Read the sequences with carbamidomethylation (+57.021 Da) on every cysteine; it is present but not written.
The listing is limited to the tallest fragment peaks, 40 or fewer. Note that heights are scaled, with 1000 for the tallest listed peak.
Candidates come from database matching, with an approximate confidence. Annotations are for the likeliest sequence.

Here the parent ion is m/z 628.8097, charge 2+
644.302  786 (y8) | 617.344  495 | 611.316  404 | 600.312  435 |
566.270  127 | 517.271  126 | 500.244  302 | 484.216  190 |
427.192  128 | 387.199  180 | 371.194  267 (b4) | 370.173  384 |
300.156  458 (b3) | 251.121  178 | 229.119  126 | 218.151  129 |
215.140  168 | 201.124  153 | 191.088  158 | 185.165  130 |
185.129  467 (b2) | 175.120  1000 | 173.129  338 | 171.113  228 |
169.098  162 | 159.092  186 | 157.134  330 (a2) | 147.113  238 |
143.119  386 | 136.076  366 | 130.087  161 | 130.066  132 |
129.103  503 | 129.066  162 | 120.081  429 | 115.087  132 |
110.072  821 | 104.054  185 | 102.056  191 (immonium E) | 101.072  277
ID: ALDALEPGTGNGAA
Posterior probability: 0.90
Mods: none; Formula: C52H85N15O21; Calculated monoisotopic mass: 1255.6044 Da; Mass error: +0.3 ppm; Matched intensity: 21%; Backbone bonds with an ion: 4 of 13

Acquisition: Biological source: Streptomyces rimosus subsp. rimosus. Protease: trypsin. What were the spectra measured on? Q Exactive HF. Note that fragments of known charge are reported as if singly charged.